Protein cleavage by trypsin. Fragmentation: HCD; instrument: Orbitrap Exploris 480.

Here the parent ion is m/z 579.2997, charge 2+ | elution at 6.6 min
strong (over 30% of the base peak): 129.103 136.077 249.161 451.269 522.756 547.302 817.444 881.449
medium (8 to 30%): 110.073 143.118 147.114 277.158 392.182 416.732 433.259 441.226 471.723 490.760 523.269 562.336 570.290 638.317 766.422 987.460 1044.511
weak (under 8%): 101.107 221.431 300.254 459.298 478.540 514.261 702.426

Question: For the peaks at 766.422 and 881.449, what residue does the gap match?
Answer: With a residue mass of 115.027, aspartate (D) matches the gap of 115.027.

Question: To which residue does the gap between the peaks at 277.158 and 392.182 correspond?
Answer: The two peaks differ by 115.024; this matches aspartate (D), residue mass 115.027.

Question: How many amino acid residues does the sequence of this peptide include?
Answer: The peptide has 9 residues.

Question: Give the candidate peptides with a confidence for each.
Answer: LYDKDKM[Oxidation]TK
Assignment confidence: 99%

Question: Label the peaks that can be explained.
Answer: 249.161 (a2), 522.756 (y8²⁺), 547.302 (precursor-CH4SO²⁺), 881.449 (y7), 136.077 (immonium Y), 129.103 (y1-H2O), 817.444 (y7-CH4SO), 570.290 (precursor-H2O²⁺), 441.226 (y7²⁺), 490.760 (y8-CH4SO²⁺), 766.422 (y6), 1044.511 (y8), 147.114 (y1), 277.158 (b2), 638.317 (y5), 392.182 (b3), 459.298 (y4-CH4SO), 101.107 (immonium K)

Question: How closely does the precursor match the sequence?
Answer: With a calculated m/z of 579.2972, the error comes to +4.3 ppm.

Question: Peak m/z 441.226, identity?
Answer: The peak at m/z 441.226 is y7²⁺: the last 7 residues (DKDKMTK), charge 2+.

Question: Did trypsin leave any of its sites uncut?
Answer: 2, located after K4 and K6.